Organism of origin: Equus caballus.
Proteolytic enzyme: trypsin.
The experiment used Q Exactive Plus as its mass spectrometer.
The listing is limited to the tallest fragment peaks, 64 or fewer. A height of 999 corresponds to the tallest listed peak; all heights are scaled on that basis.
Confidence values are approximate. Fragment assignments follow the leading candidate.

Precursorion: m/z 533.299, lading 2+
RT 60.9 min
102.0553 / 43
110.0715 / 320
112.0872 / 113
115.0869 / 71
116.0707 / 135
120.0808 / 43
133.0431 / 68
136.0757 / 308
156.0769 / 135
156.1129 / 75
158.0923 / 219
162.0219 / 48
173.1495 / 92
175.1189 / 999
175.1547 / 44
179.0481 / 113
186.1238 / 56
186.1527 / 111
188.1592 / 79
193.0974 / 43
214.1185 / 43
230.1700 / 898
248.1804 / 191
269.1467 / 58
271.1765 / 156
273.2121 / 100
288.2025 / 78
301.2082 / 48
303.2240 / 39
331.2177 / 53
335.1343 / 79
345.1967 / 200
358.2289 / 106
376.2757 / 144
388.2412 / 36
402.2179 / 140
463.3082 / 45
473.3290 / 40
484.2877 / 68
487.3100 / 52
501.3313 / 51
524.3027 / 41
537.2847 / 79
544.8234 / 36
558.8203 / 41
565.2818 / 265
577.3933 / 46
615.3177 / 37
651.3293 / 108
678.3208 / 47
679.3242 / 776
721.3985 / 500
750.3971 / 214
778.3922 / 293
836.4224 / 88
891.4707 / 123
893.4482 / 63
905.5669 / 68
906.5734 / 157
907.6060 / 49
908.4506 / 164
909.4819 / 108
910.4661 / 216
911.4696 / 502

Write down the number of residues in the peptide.
It contains 7 residues.

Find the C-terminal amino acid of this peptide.
Arginine (R).

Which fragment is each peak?
imm. R-NH3: 112.09
imm. Y: 136.08
y1-NH3: 158.09
y1: 175.12
internal NV-CO: 186.12
internal NV: 214.12
intact tag: 230.17
y2-NH3: 271.18
y2: 288.20
internal GYN: 335.13
b1: 345.20
b2: 402.22
y4-NH3: 484.29
a3: 537.28
b3: 565.28
a4: 651.33
b4: 679.32
y6: 721.40
a5: 750.40
b5: 778.39
b6: 891.47

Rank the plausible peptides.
{"[TMT6plex]-DGYNVLR": 0.99}

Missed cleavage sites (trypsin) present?
Missed sites: 0.

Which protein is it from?
Lipocalin/cytosolic fatty-acid binding domain-containing protein (LOC100053601, A0A5F5PQP7), residues 152 to 158; it is shared, with other genes numbering 1.